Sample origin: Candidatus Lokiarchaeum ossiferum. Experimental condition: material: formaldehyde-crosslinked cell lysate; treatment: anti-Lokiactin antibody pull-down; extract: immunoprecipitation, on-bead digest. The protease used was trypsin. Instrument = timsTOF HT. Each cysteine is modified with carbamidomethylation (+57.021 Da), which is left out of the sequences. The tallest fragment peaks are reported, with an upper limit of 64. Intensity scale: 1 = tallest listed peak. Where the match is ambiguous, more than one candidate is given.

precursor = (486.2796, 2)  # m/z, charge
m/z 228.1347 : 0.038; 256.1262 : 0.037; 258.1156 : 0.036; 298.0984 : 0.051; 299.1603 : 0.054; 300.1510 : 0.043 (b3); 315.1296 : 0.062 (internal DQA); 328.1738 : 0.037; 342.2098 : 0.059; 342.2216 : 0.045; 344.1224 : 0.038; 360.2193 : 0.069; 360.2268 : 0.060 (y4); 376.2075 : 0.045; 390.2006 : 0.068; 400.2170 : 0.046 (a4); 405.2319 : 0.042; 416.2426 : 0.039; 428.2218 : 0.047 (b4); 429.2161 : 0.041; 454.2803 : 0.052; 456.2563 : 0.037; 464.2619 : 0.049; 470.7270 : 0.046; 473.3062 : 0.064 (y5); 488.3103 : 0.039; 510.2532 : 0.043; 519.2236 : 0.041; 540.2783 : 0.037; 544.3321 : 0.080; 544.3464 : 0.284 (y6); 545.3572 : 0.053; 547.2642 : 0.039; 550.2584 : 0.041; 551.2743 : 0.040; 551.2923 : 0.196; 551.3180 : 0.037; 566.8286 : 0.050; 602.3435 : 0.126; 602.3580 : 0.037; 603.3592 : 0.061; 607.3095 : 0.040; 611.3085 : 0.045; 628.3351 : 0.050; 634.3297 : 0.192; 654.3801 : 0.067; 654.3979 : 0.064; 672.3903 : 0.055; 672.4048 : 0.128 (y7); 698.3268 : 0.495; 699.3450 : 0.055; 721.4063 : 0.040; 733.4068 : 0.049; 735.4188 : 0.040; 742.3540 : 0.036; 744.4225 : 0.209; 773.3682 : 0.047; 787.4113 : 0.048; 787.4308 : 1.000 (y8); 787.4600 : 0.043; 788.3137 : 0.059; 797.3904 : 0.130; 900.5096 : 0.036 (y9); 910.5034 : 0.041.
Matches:
  AIDQAIVGGK (99%)
PTMs: none; Chemical formula: C42H74N12O14; Monoisotopic mass: 970.5447 Da; Mass error: -0.1 ppm; Matched intensity: 33%; Backbone bonds with an ion: 6 of 9; Source protein: S-adenosylmethionine synthase (NEF87_002542, A0ABY6HTQ9); Position in protein: 91-100; Precursor neutral mass: 970.545 Da; Stretches of unproven order: V7-K10